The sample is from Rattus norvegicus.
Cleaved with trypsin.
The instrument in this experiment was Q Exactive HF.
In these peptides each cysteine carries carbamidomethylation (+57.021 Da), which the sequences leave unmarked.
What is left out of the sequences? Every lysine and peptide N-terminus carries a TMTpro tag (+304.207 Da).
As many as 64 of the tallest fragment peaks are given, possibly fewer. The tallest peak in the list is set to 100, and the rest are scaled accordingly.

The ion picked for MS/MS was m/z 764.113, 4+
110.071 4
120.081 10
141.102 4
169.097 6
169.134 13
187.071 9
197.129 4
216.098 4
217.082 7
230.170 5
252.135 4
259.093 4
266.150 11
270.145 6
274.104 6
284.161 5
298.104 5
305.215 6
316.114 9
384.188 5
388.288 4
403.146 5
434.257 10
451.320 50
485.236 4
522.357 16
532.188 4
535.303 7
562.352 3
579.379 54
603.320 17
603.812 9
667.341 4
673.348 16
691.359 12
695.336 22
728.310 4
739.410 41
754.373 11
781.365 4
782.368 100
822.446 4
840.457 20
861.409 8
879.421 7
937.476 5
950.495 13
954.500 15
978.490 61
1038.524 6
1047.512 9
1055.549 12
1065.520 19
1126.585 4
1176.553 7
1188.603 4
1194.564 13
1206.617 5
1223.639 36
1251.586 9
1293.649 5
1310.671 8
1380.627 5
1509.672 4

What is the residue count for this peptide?
Peptide length = 23 residues.

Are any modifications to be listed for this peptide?
Negative.

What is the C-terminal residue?
K, that is, lysine.

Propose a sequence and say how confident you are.
ETCSPVSEGEEFSSPATNTCGAK
How sure: 99%

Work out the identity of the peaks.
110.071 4 none
120.081 10 immonium F
141.102 4 int(PA-CO)
169.097 6 int(PA)
169.134 13 int(PV-CO)
187.071 9 int(EG)
197.129 4 int(PV)
216.098 4 int(TN)
217.082 7 int(SE)
230.170 5 none
252.135 4 int(PAT-H2O)
259.093 4 int(EE)
266.150 11 int(SPV-H2O)
270.145 6 int(PAT)
274.104 6 int(SEG)
284.161 5 int(SPV)
298.104 5 int(EGE-H2O)
305.215 6 whole tag
316.114 9 int(EGE)
384.188 5 int(PATN)
388.288 4 none
403.146 5 int(SEGE)
434.257 10 b1
451.320 50 y1
485.236 4 int(PATNT)
522.357 16 y2
532.188 4 none
535.303 7 b2
562.352 3 y3-NH3
579.379 54 y3
603.320 17 y9-H2O^2
603.812 9 y9-NH3^2
667.341 4 a3
673.348 16 none
691.359 12 none
695.336 22 b3
728.310 4 none
739.410 41 y4
754.373 11 a4
781.365 4 none
782.368 100 b4
822.446 4 y5-H2O
840.457 20 y5
861.409 8 b5-H2O
879.421 7 b5
937.476 5 y6-NH3
950.495 13 a6
954.500 15 y6
978.490 61 b6
1038.524 6 y7-NH3
1047.512 9 b7-H2O
1055.549 12 y7
1065.520 19 b7
1126.585 4 y8
1176.553 7 b8-H2O
1188.603 4 none
1194.564 13 b8
1206.617 5 y9-NH3
1223.639 36 y9
1251.586 9 b9
1293.649 5 y10-NH3
1310.671 8 y10
1380.627 5 b10
1509.672 4 b11

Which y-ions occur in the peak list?
y1, y2, y3, y4, y5, y6, y7, y8, y9 and y10.

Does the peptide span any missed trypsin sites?
Missed sites: 0.

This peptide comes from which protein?
Solute carrier family 7, member 14 (Slc7a14, D3ZSU3), residues 462 to 484.